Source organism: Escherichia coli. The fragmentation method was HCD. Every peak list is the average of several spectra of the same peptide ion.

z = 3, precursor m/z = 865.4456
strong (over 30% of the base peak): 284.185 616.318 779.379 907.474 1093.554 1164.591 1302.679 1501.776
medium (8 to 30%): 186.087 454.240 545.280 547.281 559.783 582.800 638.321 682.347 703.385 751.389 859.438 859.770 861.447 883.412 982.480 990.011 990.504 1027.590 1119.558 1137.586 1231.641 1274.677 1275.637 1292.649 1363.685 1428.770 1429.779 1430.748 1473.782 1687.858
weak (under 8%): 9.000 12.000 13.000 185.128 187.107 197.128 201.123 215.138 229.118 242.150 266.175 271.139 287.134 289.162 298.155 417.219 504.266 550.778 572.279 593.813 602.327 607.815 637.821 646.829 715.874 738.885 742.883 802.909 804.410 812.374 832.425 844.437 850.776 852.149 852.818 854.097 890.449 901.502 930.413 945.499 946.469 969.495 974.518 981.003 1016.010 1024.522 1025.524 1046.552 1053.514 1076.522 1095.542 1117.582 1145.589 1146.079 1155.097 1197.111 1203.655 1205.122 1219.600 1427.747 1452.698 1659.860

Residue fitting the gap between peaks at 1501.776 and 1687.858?
Subtraction gives 186.082, which matches the residue mass of tryptophan (W) (186.079).

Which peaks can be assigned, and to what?
779.379 y7+, 907.474 y8+, 1093.554 y9+, 616.318 y6+, 1164.591 y10+, 1501.776 b14+, 1302.679 b12+, 990.504 b9+, 1430.748 b13+, 1292.649 y11+, 859.770 parent-NH3+++, 547.281 b5+, 559.783 b10++, 1231.641 b11+, 454.240 y8++, 1363.685 y12+, 751.389 b14++, 1687.858 b15+, 545.280 y5+, 1473.782 a14+, 186.087 b2+, 861.447 b8+, 582.800 y10++, 990.011 b17++, 859.438 parent-H2O+++, 682.347 y12++, 703.385 b6+, 638.321 y11-NH3++, 1274.677 a12+, 1275.637 y11-NH3+, 550.778 b10-H2O++, 844.437 b15++, 289.162 y3+, 1203.655 a11+, 646.829 y11++, 715.874 b13++, 1146.079 y20-NH3++, 1205.122 y21++, 1025.524 b18++, 417.219 y4+, 287.134 b3+, 1659.860 a15+, 946.469 y17++, 1076.522 y9-NH3+, 890.449 y8-NH3+, 185.128 int. LA, 1016.010 y18-NH3++, 242.150 int. QL, 271.139 int. AQA, 738.885 y13++, 1024.522 y18++, 607.815 b11-NH3++, 802.909 y14++, 742.883 b14-NH3++, 981.003 b17-H2O++, 1145.589 y20-H2O++

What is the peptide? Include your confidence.
* GQTFIRSAEQLAQAWKYAQQGGR	99%

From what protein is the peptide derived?
Formate-dependent phosphoribosylglycinamide formyltransferase (purT, P33221), residues 164 to 186.

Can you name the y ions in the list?
y3, y4, y5, y6, y7, y8, y9, y10, y11, y12, y13, y14, y17, y18 and y21.